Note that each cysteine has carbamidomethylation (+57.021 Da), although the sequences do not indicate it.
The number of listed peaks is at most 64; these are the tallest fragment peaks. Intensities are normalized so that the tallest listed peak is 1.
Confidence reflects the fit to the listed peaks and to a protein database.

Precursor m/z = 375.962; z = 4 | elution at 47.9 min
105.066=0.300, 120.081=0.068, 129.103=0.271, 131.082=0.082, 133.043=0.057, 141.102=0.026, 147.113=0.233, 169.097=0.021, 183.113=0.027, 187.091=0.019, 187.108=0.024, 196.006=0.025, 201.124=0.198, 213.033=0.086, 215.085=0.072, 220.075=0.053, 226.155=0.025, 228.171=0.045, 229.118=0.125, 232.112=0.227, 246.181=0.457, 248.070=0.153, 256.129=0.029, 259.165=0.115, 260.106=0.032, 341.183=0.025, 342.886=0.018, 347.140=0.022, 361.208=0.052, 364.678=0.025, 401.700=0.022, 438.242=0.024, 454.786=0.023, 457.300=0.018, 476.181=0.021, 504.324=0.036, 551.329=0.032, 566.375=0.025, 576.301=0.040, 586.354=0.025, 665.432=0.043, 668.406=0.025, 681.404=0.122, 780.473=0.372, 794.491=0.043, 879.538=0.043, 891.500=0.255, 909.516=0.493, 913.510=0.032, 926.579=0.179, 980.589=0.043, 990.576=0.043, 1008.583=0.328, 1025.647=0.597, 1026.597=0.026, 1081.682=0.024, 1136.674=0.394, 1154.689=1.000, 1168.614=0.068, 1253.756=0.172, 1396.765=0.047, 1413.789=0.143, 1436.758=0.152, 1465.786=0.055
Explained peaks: {"y1": 147.11, "y2": 246.18, "y3": 361.21, "y5": 586.35, "y8": 926.58, "y9": 1025.65, "y10": 1154.69, "y11": 1253.76, "y12": 1413.79, "b2": 248.07, "b3": 347.14, "b4": 476.18, "b7++": 401.70, "y1-H2O": 129.10, "y2-H2O": 228.17, "y8-H2O++": 454.79, "y9-H2O++": 504.32, "y10-H2O": 1136.67, "y12-NH3": 1396.77, "a2": 220.08, "VE-CO internal": 201.12, "PK internal": 226.16, "VE internal": 229.12, "CV-CO internal": 232.11, "CV internal": 260.11, "PKD internal": 341.18, "immonium C(cam)": 133.04}
Top hit: SCVEVARLPKDVK 99%
Modified residues: only the fixed ones | Intensity explained: 59% | Observed mass: 1499.819 Da | Order taken from the database: A6-R7, P9-K10

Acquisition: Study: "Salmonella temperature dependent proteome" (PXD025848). The analysed material came from Salmonella enterica subsp. enterica serovar Typhimurium str. 14028S. Recorded for this sample: strain: 14028s (NCTC 12023); genotype: wild type; material: whole cell lysate; treatment: growth temperature 20 °C; medium: LB medium. The peptides come from proteins digested with trypsin. The instrument in this experiment was Q Exactive.